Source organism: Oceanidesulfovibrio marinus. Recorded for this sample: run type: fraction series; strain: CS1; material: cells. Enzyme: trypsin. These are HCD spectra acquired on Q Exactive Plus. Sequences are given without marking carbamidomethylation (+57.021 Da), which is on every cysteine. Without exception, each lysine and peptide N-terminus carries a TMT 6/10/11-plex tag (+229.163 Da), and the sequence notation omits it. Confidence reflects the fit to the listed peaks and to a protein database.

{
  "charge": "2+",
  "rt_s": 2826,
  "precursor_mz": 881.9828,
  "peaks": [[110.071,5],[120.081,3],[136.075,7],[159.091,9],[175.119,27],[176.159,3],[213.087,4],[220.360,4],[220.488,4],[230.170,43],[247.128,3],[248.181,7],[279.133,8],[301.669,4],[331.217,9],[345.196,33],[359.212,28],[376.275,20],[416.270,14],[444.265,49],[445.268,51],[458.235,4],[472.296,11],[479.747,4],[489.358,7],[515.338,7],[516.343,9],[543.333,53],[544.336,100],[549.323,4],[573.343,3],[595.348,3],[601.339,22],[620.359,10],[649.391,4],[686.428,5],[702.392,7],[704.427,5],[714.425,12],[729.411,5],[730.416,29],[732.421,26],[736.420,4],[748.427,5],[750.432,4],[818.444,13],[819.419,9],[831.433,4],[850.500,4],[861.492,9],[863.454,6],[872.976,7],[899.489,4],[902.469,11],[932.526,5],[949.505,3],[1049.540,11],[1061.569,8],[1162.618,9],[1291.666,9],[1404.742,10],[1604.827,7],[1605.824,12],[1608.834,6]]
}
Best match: EIELFAEATAQGVR, very high, 99%
Modified residues: only the fixed ones
Chemical formula: C75[13C]4H128N19[15N]O25
Calculated mass: 1761.9464 Da
Cleavages seen: 8 of 13
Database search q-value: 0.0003
Stretches of unproven order: A8-V13
Assigned peaks:
- 175.119: y1
- 702.392: y7
- 831.433: y8
- 902.469: y9
- 1049.540: y10
- 1162.618: y11
- 1291.666: y12
- 1404.742: y13
- 359.212: b1
- 472.296: b2
- 601.339: b3
- 714.425: b4
- 861.492: b5
- 932.526: b6
- 1061.569: b7
- 331.217: a1
- 573.343: a3
- 686.428: a4
- 872.976: parent-18(2+)
- 120.081: Imm-F
- 230.170: cleaved tag